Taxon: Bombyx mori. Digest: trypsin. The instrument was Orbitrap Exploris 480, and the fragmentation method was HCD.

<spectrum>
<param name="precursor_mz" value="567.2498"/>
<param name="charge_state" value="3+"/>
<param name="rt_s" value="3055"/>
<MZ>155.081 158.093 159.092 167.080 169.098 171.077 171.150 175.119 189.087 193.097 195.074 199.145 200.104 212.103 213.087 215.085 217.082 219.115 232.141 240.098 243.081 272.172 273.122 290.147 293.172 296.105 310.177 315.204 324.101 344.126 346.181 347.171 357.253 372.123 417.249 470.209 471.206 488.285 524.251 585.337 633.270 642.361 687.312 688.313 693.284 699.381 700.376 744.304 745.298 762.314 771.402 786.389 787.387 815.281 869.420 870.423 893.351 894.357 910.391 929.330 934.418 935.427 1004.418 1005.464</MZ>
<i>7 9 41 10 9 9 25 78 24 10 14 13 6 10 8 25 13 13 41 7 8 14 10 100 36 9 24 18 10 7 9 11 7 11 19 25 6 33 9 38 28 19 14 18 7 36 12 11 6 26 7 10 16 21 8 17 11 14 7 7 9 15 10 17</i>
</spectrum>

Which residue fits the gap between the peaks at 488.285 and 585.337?
Observed difference: 97.052. Matching residue: proline (P). Residue mass: 97.053.

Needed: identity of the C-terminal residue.
Arginine [R].

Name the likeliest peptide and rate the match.
SEDSHGSDWGGPALER, probability 0.99

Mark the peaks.
mz,ion
158.093,y1-NH3
159.092,immonium W
175.119,y1
189.087,a2
212.103,int. GGP
217.082,b2
293.172,y5^2
417.249,y3
488.285,y4
585.337,y5
642.361,y6
699.381,y7
815.281,b8

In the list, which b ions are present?
b2 and b8.